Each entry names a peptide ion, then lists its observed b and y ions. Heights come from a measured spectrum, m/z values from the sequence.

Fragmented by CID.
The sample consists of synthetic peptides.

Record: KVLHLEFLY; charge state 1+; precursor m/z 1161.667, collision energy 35
341.255 1 b3 | 442.234 1 y3 | 478.314 2 b4 | 571.276 1 y4 | 591.398 7 b5 |
684.360 2 y5 | 720.440 9 b6 | 821.419 6 y6 | 867.509 24 b7 | 934.503 5 y7 |
980.593 100 b8 | 1033.572 4 y8

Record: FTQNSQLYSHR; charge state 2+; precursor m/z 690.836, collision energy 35
249.123 4 b2 | 312.178 27 y2 | 338.182 1 y5^2 | 377.182 5 b3 | 399.210 100 y3 |
402.212 1 y6^2 | 445.728 3 y7^2 | 491.225 10 b4 | 502.749 8 y8^2 | 562.273 99 y4 |
566.778 70 y9^2 | 578.257 14 b5 | 603.781 2 b10^2 | 617.302 55 y10^2 | 675.357 72 y5 |
706.315 5 b6 | 803.416 50 y6 | 819.400 13 b7 | 890.448 61 y7 | 982.463 13 b8 |
1004.491 71 y8 | 1069.495 5 b9 | 1132.549 24 y9 | 1206.554 17 b10 | 1233.597 1 y10

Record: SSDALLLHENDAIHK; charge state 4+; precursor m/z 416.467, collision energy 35
133.090 1 y3^3 | 142.589 1 y2^2 | 147.113 5 y1 | 175.071 9 b2 | 195.111 1 y5^3 |
199.132 1 y3^2 | 233.126 1 y6^3 | 234.650 6 y4^2 | 276.140 1 y7^3 | 284.172 4 y2 |
290.098 1 b3 | 292.164 1 y5^2 | 321.826 2 y8^3 | 349.185 1 y6^2 | 359.521 2 y9^3 |
361.135 1 b4 | 397.216 22 y10^3 | 397.256 22 y3 | 434.910 7 y11^3 | 458.589 15 y12^3 |
468.293 2 y4 | 474.219 2 b5 | 482.236 8 y8^2 | 483.748 2 b9^2 | 496.932 100 y13^3 |
506.251 1 b14^3 | 538.778 21 y9^2 | 540.770 1 b10^2 | 583.320 1 y5 | 587.304 2 b6 |
595.320 28 y10^2 | 598.283 5 b11^2 | 633.802 1 b12^2 | 651.862 28 y11^2 | 687.380 7 y12^2 |
690.344 1 b13^2 | 697.363 1 y6 | 700.388 1 b7 | 744.894 1 y13^2 | 826.405 1 y7 |
837.446 1 b8 | 963.464 1 y8 | 966.489 1 b9 | 1076.548 1 y9 | 1080.532 1 b10 |
1189.632 1 y10